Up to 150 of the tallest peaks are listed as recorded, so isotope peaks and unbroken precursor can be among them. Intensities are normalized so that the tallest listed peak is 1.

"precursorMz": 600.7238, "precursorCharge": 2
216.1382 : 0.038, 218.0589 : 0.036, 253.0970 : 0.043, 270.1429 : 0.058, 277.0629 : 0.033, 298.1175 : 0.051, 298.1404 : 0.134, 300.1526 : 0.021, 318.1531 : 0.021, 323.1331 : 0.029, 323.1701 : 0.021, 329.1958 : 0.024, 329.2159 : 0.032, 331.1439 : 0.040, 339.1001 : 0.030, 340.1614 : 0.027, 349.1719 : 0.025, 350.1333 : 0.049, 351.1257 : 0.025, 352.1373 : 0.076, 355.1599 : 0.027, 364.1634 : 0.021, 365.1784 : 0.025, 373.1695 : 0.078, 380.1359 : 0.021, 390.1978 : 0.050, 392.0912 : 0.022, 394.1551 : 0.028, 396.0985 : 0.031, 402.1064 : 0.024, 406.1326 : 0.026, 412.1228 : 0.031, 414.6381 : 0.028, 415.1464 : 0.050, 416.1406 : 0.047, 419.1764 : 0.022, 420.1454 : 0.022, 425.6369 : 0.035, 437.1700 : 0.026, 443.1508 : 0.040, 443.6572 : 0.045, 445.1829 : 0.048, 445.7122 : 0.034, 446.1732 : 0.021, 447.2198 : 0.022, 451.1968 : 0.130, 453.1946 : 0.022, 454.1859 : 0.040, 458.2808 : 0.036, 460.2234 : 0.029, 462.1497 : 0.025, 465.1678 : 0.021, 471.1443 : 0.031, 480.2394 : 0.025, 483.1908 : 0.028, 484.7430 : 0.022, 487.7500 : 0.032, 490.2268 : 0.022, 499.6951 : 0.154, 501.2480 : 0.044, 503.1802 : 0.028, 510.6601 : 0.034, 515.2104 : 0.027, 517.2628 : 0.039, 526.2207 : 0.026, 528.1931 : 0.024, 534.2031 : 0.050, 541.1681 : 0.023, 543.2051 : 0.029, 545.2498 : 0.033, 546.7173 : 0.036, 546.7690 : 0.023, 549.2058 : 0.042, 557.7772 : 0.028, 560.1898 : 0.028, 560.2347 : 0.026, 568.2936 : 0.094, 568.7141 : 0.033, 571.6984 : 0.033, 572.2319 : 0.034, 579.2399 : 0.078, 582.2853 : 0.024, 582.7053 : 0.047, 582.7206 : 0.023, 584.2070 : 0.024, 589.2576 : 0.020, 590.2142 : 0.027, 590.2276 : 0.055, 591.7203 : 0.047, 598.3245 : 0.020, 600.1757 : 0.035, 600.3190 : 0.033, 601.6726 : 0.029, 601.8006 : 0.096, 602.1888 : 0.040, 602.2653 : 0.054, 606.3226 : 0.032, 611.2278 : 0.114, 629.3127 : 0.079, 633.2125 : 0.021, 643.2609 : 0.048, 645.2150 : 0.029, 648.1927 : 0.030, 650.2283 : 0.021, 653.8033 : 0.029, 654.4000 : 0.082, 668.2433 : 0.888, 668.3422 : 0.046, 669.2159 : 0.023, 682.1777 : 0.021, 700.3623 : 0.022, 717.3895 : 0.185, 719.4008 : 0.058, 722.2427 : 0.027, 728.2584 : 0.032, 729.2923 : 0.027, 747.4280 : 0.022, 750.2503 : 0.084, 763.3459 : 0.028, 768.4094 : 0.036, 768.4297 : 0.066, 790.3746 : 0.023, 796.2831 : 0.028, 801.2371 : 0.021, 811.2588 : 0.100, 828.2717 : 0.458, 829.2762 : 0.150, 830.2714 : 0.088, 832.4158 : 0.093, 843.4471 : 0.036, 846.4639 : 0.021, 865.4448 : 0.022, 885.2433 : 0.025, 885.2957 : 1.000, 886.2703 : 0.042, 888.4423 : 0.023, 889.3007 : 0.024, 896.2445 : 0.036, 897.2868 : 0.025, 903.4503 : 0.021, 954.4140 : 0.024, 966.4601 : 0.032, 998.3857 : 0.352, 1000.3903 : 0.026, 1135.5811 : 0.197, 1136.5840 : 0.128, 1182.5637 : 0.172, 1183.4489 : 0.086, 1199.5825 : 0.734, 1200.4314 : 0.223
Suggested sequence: DSLGC[+57.0215]GC[+57.0215]SC[+57.0215]GK, probability 99%
Formula: C43H73N15O19S3 | Mass error: -3.2 ppm | Bonds covered: 8 of 10 | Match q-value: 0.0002 | Source protein: Glyceraldehyde-3-phosphate dehydrogenase (Amuc_1417, B2UKW7) | Cleavage: one end was not made by the enzyme | Stretches of unproven order: C9-K11
Matched peaks:
m/z 885.2957: y8
m/z 668.2433: y6
m/z 828.2717: y7
m/z 998.3857: y9
m/z 1200.4314: parent
m/z 499.6951: y9^2+
m/z 829.2762: y7 isotope
m/z 298.1404: b3-H2O
m/z 451.1968: y4
m/z 611.2278: y5
m/z 811.2588: y7-NH3
m/z 750.2503: b7
m/z 373.1695: b4
m/z 590.2276: b6
m/z 534.2031: y10-H2O^2+
m/z 591.7203: parent-H2O^2+
m/z 331.1439: int(LGC[+57.0215])
m/z 443.1508: y8^2+
m/z 218.0589: int(GC[+57.0215])
m/z 543.2051: y10^2+
m/z 414.6381: y7^2+
m/z 355.1599: b4-H2O
m/z 406.1326: y7-NH3^2+
m/z 364.1634: y3
m/z 650.2283: y6-H2O

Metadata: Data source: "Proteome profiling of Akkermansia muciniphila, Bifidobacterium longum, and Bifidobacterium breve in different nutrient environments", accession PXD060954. The sample material stems from Akkermansia muciniphila ATCC BAA-835. Recorded for this sample: strain: ATCC BAA-835; treatment: monoculture; medium: BHI base medium; material: cell pellet; time: 24 h. Proteins were cut into peptides with trypsin. Data acquired on timsTOF Pro.